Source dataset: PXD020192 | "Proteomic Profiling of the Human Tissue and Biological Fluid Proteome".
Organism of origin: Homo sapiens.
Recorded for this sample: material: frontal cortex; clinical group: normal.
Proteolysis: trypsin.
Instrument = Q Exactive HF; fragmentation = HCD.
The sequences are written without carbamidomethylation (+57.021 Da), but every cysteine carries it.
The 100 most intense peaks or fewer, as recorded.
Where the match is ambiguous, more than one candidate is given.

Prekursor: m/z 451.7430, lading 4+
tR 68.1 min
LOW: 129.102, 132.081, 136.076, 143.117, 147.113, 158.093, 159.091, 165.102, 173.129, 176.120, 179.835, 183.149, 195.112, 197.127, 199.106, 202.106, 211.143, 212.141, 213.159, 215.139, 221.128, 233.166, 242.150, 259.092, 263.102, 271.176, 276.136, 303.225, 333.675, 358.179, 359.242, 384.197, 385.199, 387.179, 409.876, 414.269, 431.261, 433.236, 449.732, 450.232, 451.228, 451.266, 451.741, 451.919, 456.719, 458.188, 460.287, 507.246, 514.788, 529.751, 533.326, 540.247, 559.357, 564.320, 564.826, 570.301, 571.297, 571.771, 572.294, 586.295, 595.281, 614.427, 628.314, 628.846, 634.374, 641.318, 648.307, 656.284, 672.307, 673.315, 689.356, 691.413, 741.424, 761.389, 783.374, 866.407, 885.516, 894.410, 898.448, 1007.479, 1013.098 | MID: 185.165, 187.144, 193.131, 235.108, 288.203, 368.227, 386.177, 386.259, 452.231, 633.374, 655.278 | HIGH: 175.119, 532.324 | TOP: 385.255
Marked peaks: 158.093 = y1-NH3, 175.119 = y1, 183.149 = internal-PL-CO, 187.144 = internal-LT-CO, 193.131 = y3^2, 197.127 = internal-LT-H2O, 211.143 = internal-PL, 215.139 = internal-LT, 242.150 = internal-QL, 271.176 = y2-NH3, 276.136 = internal-FQ, 288.203 = y2, 358.179 = a3, 368.227 = y3-NH3, 385.255 = y3, 386.177 = b3, 386.259 = y3 iso1, 387.179 = b3 iso1, 451.741 = parent^4, 456.719 = b8-H2O^2, 529.751 = b9^2, 532.324 = y4, 533.326 = y4 iso1, 540.247 = b5, 586.295 = b10^2, 633.374 = y5, 634.374 = y5 iso1, 655.278 = b6, 656.284 = b6 iso1, 783.374 = b7
Proposed peptide: DNRPGDKFQLTFPLR
P(correct): 99%
Matched intensity: 56%; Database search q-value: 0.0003; From protein: Neuronal pentraxin-1 (NPTX1, Q15818); Organism: Homo sapiens; Neutral mass: 1802.943 Da